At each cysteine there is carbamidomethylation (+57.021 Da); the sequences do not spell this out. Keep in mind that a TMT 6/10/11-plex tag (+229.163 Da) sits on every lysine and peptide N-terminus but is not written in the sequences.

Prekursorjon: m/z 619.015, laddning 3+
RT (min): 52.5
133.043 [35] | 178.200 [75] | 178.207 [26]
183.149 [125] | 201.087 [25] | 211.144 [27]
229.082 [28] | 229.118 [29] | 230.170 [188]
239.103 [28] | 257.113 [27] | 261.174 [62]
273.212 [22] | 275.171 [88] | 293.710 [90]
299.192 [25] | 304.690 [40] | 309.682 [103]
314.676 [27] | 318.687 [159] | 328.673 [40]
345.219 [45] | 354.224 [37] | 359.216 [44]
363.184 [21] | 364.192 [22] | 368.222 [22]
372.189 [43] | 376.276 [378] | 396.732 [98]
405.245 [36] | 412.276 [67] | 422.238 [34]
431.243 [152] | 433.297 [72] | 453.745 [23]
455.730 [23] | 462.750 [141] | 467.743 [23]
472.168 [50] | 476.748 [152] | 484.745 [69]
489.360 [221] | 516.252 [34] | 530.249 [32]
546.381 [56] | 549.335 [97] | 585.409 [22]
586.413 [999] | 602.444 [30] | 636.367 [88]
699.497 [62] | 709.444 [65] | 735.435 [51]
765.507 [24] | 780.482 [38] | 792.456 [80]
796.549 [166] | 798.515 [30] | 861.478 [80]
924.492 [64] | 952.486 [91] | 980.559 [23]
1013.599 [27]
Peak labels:
mz,ion
133.04,imm. C(cam)
230.17,cleaved tag
293.71,y3++
328.67,b3++
363.18,b4-H2O++
372.19,b4++
376.28,y1
489.36,y2
530.25,b7++
586.41,y3
699.50,y4
796.55,y5
1013.60,y7
ID: CLH(ox)SVGCPLPLK (confidence 75%); alternatively none of these (confidence 25%)
Precursor neutral mass: 1854.023 Da

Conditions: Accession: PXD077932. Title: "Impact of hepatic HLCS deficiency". Organism of origin: Mus musculus. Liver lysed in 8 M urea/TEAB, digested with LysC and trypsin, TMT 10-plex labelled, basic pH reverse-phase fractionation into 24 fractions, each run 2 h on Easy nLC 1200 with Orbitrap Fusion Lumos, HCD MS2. The proteins underwent trypsin digestion. Fragmentation: HCD; instrument: Orbitrap Fusion Lumos.